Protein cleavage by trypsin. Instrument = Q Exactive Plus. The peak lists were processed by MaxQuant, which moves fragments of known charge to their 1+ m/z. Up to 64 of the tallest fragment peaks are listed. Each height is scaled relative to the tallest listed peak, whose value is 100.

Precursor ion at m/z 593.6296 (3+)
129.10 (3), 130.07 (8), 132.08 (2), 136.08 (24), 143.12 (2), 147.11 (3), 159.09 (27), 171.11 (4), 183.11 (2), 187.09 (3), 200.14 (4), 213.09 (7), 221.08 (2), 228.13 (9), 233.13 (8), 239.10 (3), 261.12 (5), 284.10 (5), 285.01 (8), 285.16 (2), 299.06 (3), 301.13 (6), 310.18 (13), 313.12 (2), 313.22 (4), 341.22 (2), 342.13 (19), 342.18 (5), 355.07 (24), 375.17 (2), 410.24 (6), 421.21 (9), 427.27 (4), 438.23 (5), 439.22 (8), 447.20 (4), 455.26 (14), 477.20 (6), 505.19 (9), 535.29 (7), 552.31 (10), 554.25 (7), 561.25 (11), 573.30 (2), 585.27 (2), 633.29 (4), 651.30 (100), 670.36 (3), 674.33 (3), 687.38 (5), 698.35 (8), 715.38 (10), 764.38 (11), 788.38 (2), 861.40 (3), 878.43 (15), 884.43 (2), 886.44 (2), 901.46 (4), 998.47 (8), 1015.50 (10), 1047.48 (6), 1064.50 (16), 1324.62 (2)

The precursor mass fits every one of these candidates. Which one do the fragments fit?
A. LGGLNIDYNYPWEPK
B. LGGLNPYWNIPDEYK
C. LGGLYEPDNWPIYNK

B, namely LGGLNPYWNIPDEYK.

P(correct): 0.99
Annotation:
y1-H2O	129.10
imm Y	136.08
a2	143.12
y1	147.11
imm W	159.09
b2	171.11
a3	200.14
int. PD	213.09
b3	228.13
int. PY-CO	233.13
int. PY	261.12
int. GLN	285.16
int. WN	301.13
y2	310.18
a4	313.22
b4	341.22
int. PDE	342.13
int. GGLN	342.18
int. NPY	375.17
y3-H2O	421.21
a5	427.27
b5-NH3	438.23
y3	439.22
int. PYW	447.20
b5	455.26
int. PDEY	505.19
b6-NH3	535.29
b6	552.31
y4	554.25
int. NPYW	561.25
y5-H2O	633.29
y5	651.30
int. PYWNI	674.33
a7	687.38
b7-NH3	698.35
b7	715.38
y6	764.38
y7-NH3	861.40
y7	878.43
b8-NH3	884.43
b8	901.46
b9-NH3	998.47
b9	1015.50
y8-NH3	1047.48
y8	1064.50
y10	1324.62